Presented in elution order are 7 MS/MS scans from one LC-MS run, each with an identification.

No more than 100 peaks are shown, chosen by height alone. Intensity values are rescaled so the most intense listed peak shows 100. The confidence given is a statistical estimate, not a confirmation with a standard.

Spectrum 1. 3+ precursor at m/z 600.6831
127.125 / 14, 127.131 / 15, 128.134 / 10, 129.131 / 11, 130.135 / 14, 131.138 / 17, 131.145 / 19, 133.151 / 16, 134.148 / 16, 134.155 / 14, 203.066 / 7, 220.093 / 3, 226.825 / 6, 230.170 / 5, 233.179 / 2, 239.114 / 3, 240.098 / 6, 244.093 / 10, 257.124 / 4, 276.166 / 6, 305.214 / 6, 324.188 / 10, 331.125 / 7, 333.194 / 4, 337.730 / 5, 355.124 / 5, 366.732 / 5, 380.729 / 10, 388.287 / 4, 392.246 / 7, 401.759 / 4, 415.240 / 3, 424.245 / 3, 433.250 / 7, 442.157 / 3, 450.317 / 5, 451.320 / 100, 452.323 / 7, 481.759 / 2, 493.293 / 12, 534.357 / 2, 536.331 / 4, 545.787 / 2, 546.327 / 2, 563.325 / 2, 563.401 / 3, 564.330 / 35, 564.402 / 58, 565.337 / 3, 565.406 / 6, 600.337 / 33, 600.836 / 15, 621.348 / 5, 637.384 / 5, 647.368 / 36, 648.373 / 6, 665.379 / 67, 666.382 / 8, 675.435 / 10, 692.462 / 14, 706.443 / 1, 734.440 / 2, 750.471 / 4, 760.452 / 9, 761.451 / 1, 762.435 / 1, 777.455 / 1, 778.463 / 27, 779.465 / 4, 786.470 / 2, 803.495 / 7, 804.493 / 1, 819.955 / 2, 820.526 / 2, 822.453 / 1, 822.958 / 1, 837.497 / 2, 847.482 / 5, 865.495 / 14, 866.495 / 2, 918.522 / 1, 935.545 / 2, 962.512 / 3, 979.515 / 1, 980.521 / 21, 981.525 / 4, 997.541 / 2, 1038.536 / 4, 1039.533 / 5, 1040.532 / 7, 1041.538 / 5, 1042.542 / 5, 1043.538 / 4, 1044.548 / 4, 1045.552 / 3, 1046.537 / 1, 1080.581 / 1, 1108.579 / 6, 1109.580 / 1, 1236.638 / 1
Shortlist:
1. [TMTpro]-STATLSDQQIK[TMTpro] - 0.99
Calculated monoisotopic mass: 1799.0286 Da
Bond coverage: 10 of 10
Annotated peaks: [(451.320, "y1"), (665.379, "b4"), (564.402, "y2"), (647.368, "b4-H2O"), (564.330, "b3"), (778.463, "b5"), (980.521, "b7"), (131.145, "tag reporter"), (131.138, "tag reporter"), (134.148, "tag reporter"), (133.151, "tag reporter"), (127.131, "tag reporter"), (692.462, "y3"), (130.135, "tag reporter"), (134.155, "tag reporter"), (127.125, "tag reporter"), (865.495, "b6"), (493.293, "b2"), (129.131, "tag reporter"), (128.134, "tag reporter"), (675.435, "y3-NH3"), (244.093, "int DQ"), (760.452, "b5-H2O"), (666.382, "b4 13C"), (203.066, "int SD"), (392.246, "b1"), (452.323, "y1 13C"), (331.125, "int SDQ"), (803.495, "y4-NH3"), (565.406, "y2 13C"), (305.214, "whole tag"), (648.373, "b4-H2O 13C"), (1108.579, "b8"), (637.384, "a4"), (847.482, "b6-H2O"), (750.471, "a5"), (257.124, "int QQ"), (981.525, "b7 13C"), (779.465, "b5 13C"), (536.331, "a3"), (565.337, "b3 13C"), (962.512, "b7-H2O"), (866.495, "b6 13C"), (820.526, "y4"), (935.545, "y5"), (837.497, "a6"), (761.451, "b5-H2O 13C"), (1109.580, "b8 13C"), (1080.581, "a8"), (804.493, "y4-NH3 13C"), (918.522, "y5-NH3"), (1236.638, "b9")]

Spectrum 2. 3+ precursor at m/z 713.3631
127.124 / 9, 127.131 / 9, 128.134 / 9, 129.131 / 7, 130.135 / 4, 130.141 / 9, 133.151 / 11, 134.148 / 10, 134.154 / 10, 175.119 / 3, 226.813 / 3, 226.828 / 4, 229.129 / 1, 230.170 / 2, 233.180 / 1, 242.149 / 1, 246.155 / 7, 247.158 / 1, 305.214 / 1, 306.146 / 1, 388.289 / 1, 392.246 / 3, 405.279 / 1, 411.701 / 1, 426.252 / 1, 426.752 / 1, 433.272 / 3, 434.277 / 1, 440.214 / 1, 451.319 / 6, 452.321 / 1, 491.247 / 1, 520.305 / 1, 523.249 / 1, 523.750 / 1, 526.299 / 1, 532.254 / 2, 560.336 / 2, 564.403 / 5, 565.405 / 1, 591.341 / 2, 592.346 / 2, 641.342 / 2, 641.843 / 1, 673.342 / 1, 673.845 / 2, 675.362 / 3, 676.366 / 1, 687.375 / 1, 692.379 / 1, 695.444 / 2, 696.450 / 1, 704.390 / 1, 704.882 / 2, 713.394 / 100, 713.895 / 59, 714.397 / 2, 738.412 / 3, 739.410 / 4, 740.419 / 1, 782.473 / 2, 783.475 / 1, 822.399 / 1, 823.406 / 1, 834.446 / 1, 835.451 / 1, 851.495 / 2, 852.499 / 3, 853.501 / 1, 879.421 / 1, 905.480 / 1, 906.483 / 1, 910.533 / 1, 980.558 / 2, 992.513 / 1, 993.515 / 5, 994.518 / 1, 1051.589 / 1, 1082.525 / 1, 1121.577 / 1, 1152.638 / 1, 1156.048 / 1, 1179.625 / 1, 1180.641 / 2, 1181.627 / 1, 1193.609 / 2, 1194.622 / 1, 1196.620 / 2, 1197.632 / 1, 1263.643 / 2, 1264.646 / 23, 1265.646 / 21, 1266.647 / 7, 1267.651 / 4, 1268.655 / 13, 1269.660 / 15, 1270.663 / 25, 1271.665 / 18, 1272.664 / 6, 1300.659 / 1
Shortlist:
1. [TMTpro]-SPADM[Oxidation]GTTM[Oxidation]QSMLK[TMTpro] - 0.90
Calculated monoisotopic mass: 2137.0714 Da
Bond coverage: 10 of 13
Annotated peaks: [(133.151, "tag reporter"), (134.148, "tag reporter"), (134.154, "tag reporter"), (127.124, "tag reporter"), (130.141, "tag reporter"), (127.131, "tag reporter"), (128.134, "tag reporter"), (129.131, "tag reporter"), (451.319, "y1"), (564.403, "y2"), (130.135, "tag reporter"), (675.362, "b4"), (392.246, "b1"), (782.473, "y4"), (695.444, "y3"), (560.336, "b3"), (822.399, "b5"), (305.214, "whole tag"), (696.450, "y3 13C"), (783.475, "y4 13C"), (676.366, "b4 13C"), (565.405, "y2 13C"), (452.321, "y1 13C"), (910.533, "y5"), (879.421, "b6"), (823.406, "b5 13C")]
Probable co-eluting peptide: [TMTpro]-QSAFLQAEAR [z=2] - y1 175.119, y2 246.155, b2 520.305, b3 591.341, y6 687.375, b4 738.412, y7 834.446, b5 851.495, y8 905.480, y9 992.513, b8 1179.625

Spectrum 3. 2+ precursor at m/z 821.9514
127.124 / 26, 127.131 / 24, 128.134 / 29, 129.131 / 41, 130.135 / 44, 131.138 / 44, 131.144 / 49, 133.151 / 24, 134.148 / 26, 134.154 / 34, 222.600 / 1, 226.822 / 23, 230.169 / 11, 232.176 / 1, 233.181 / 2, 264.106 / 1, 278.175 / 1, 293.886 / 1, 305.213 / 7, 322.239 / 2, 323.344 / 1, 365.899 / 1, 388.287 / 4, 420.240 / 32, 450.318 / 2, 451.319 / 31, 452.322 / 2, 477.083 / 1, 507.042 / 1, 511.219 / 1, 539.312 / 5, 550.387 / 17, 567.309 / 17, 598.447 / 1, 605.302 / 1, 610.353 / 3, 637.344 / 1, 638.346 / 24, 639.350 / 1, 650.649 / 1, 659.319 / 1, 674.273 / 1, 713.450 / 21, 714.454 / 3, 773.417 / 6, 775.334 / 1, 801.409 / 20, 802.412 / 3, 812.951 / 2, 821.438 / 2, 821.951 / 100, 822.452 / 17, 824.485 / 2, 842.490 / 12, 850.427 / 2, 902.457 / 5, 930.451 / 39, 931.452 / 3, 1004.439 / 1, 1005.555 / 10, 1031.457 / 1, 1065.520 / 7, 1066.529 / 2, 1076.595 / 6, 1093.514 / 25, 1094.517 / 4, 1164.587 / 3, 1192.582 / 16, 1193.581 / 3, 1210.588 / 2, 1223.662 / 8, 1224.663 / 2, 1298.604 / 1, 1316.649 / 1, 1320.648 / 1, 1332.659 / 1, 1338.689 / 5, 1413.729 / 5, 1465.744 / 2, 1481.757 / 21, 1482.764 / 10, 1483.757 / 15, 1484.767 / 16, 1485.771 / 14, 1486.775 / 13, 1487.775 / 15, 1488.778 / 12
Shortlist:
1. [TMTpro]-DFAYEYVK[TMTpro] - 0.99
Calculated monoisotopic mass: 1641.8900 Da
Bond coverage: 7 of 7
Annotated peaks: [(821.951, "precursor++"), (131.144, "tag reporter"), (130.135, "tag reporter"), (131.138, "tag reporter"), (129.131, "tag reporter"), (930.451, "b5"), (134.154, "tag reporter"), (420.240, "b1"), (451.319, "y1"), (128.134, "tag reporter"), (134.148, "tag reporter"), (127.124, "tag reporter"), (1093.514, "b6"), (127.131, "tag reporter"), (133.151, "tag reporter"), (638.346, "b3"), (713.450, "y3"), (801.409, "b4"), (822.452, "precursor++ 13C"), (550.387, "y2"), (567.309, "b2"), (1192.582, "b7"), (842.490, "y4"), (1005.555, "y5"), (1223.662, "y7"), (1065.520, "a6"), (305.213, "whole tag"), (1076.595, "y6"), (773.417, "a4"), (539.312, "a2"), (902.457, "a5"), (1094.517, "b6 13C"), (931.452, "b5 13C"), (610.353, "a3"), (1164.587, "a7"), (1193.581, "b7 13C"), (714.454, "y3 13C"), (802.412, "b4 13C"), (824.485, "y4-H2O"), (812.951, "precursor-H2O++"), (1224.663, "y7 13C"), (452.322, "y1 13C"), (1066.529, "a6 13C"), (511.219, "int FAYE"), (639.350, "b3 13C")]

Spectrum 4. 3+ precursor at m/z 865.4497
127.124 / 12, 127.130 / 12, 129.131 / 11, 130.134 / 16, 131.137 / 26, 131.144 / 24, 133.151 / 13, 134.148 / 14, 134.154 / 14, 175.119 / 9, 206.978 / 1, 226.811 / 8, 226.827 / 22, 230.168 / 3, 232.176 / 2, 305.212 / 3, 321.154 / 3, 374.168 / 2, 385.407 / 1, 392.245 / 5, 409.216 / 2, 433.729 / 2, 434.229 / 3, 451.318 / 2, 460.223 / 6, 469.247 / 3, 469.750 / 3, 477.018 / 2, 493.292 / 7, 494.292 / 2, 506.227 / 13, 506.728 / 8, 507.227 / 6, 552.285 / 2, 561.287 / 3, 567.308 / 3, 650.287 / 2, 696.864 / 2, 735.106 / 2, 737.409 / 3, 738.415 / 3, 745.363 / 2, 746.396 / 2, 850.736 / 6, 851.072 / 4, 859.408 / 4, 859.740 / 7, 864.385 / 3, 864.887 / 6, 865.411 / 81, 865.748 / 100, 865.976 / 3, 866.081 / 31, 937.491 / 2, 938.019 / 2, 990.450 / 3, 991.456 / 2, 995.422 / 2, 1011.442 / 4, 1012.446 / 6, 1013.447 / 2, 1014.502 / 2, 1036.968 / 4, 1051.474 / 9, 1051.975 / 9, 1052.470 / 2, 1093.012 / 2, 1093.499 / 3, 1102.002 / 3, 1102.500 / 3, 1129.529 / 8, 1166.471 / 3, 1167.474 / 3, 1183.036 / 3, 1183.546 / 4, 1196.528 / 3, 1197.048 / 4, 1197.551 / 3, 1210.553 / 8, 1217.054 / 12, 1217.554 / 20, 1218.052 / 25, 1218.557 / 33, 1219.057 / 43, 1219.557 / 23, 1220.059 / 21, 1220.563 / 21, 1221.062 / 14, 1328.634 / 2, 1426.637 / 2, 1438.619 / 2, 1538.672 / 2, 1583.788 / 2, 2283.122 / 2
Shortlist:
1. [TMTpro]-FDYDK[TMTpro]DVISSLQDNNGR - 0.90
Calculated monoisotopic mass: 2593.3269 Da
Bond coverage: 6 of 16
Annotated peaks: [(131.137, "tag reporter"), (131.144, "tag reporter"), (130.134, "tag reporter"), (134.148, "tag reporter"), (134.154, "tag reporter"), (133.151, "tag reporter"), (127.130, "tag reporter"), (127.124, "tag reporter"), (129.131, "tag reporter"), (175.119, "y1"), (460.223, "y4"), (990.450, "y9"), (737.409, "b7-H2O++"), (305.212, "whole tag"), (567.308, "b2"), (937.491, "b11-H2O++"), (991.456, "y9 13C"), (1014.502, "y15++"), (696.864, "b6++"), (552.285, "y10++"), (938.019, "b11-NH3++"), (746.396, "b7++")]

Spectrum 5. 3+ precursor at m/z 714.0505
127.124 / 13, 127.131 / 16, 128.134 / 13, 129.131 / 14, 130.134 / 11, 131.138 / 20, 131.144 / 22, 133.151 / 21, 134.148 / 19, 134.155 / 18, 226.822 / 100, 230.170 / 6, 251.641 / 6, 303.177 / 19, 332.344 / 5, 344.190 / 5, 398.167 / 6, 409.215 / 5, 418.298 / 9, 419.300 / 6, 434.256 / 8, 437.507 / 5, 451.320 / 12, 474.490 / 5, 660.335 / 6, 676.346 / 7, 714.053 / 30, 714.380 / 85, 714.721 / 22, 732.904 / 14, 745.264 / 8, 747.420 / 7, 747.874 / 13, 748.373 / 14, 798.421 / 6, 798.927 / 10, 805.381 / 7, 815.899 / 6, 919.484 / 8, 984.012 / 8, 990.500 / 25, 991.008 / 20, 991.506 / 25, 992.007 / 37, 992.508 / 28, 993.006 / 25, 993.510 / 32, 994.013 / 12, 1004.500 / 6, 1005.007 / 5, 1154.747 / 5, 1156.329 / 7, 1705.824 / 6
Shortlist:
1. [TMTpro]-LIDREQYLEMLEQR - 0.90
Calculated monoisotopic mass: 2139.1319 Da
Bond coverage: 6 of 13
Annotated peaks: [(714.053, "precursor+++"), (131.144, "tag reporter"), (133.151, "tag reporter"), (131.138, "tag reporter"), (303.177, "y2"), (134.148, "tag reporter"), (134.155, "tag reporter"), (127.131, "tag reporter"), (129.131, "tag reporter"), (732.904, "b9++"), (748.373, "y11++ 13C"), (747.874, "y11++"), (127.124, "tag reporter"), (128.134, "tag reporter"), (130.134, "tag reporter"), (798.927, "b10++ 13C"), (418.298, "b1"), (919.484, "b12++"), (805.381, "y6"), (676.346, "y5"), (798.421, "b10++"), (1705.824, "y13-NH3")]

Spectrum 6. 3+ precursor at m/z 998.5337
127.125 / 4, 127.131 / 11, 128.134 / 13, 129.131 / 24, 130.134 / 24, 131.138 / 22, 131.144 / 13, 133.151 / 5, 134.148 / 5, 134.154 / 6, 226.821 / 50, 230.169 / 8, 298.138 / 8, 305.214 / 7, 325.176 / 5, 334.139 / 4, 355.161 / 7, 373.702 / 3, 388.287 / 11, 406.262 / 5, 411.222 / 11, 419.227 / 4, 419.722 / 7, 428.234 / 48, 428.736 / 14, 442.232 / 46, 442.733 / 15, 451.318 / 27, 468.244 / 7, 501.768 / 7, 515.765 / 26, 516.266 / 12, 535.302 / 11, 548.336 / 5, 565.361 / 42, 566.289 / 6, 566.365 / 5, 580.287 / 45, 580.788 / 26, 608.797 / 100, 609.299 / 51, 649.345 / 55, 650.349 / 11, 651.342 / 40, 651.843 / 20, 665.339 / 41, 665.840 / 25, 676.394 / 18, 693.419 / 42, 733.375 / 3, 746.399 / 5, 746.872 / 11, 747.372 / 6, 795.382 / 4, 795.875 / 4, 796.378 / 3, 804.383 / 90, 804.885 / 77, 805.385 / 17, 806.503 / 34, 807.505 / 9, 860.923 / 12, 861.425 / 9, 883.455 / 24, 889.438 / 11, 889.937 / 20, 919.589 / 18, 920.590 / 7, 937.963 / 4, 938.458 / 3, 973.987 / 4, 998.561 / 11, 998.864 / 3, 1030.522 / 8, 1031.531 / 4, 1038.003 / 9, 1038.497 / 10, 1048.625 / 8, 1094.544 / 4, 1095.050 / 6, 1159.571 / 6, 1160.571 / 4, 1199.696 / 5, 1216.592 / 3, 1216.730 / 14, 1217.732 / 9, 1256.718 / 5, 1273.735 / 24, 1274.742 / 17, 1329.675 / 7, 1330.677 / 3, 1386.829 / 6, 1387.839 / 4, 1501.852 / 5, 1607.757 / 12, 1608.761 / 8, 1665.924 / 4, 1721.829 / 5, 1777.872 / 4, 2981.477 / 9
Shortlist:
1. [TMTpro]-TENPHFEGIYDIGPAELLQNK[TMTpro] - 0.99
Calculated monoisotopic mass: 2992.5791 Da
Bond coverage: 20 of 20
Annotated peaks: [(608.797, "b8++"), (804.383, "b11++"), (804.885, "b11++ 13C"), (649.345, "b3"), (609.299, "b8++ 13C"), (442.232, "b5++"), (580.287, "b7++"), (693.419, "y3"), (565.361, "y2"), (665.339, "b9++"), (806.503, "y4"), (451.318, "y1"), (515.765, "b6++"), (580.788, "b7++ 13C"), (665.840, "b9++ 13C"), (130.134, "tag reporter"), (129.131, "tag reporter"), (883.455, "b5"), (1273.735, "y9"), (131.138, "tag reporter"), (889.937, "b13++ 13C"), (676.394, "y3-NH3"), (919.589, "y5"), (1274.742, "y9 13C"), (805.385, "b11++ 13C2"), (442.733, "b5++ 13C"), (128.134, "tag reporter"), (131.144, "tag reporter"), (1607.757, "b11"), (860.923, "b12++"), (516.266, "b6++ 13C"), (650.349, "b3 13C"), (127.131, "tag reporter"), (535.302, "b2"), (746.872, "b10++"), (889.438, "b13++"), (411.222, "int PAEL"), (1038.497, "b16++ 13C"), (807.505, "y4 13C"), (861.425, "b12++ 13C"), (1038.003, "b16++"), (1608.761, "b11 13C"), (1048.625, "y6"), (298.138, "int PAE"), (1030.522, "b6"), (305.214, "whole tag"), (1329.675, "b9"), (920.590, "y5 13C"), (355.161, "int GPAE"), (134.154, "tag reporter"), (747.372, "b10++ 13C"), (1386.829, "y10"), (1159.571, "b7"), (1095.050, "b17++ 13C"), (566.365, "y2 13C"), (133.151, "tag reporter"), (134.148, "tag reporter"), (406.262, "b1"), (1256.718, "y9-NH3"), (548.336, "y2-NH3"), (1501.852, "y11"), (1199.696, "y8-NH3"), (746.399, "b4"), (1160.571, "b7 13C"), (1094.544, "b17++"), (334.139, "int FEG"), (795.382, "b11-H2O++"), (1777.872, "b13"), (937.963, "b14++"), (1387.839, "y10 13C"), (127.125, "tag reporter"), (1031.531, "b6 13C"), (1216.592, "b8"), (938.458, "b14++ 13C"), (1330.677, "b9 13C")]

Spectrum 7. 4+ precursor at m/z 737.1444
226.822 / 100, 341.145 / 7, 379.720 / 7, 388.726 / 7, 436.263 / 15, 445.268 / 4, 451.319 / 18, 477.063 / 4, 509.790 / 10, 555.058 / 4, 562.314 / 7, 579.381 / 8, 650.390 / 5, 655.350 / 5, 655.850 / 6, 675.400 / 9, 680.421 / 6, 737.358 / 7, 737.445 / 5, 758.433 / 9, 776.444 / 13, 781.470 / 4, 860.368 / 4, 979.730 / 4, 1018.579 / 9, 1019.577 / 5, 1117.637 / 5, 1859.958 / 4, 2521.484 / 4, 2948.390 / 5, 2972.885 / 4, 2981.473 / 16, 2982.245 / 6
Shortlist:
1. [TMTpro]-DAALTLEVISGFDPQDSTTTQK[TMTpro] - 0.90
Calculated monoisotopic mass: 2944.5526 Da
Bond coverage: 10 of 21
Annotated peaks: [(451.319, "y1"), (776.444, "b5"), (675.400, "b4"), (758.433, "b5-H2O"), (1018.579, "b7"), (579.381, "y2"), (562.314, "b3"), (341.145, "int DPQ"), (655.850, "y9++ 13C"), (680.421, "y3"), (1019.577, "b7 13C"), (655.350, "y9++"), (1117.637, "b8"), (781.470, "y4")]

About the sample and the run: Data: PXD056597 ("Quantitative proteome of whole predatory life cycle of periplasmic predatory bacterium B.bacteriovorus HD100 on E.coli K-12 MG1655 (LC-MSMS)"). Sample: Bdellovibrio bacteriovorus HD100. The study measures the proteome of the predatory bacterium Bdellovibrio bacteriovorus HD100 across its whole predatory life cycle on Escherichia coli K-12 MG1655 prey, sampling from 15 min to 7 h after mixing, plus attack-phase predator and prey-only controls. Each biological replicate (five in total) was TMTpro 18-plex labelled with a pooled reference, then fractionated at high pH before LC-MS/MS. Recorded for this sample: strain: HD100 and K-12 MG1655; material: cell pellet; genotype: wild type; medium: Ca/HEPES buffer. The peptides result from digestion with trypsin. Instrument used: Orbitrap Fusion Lumos.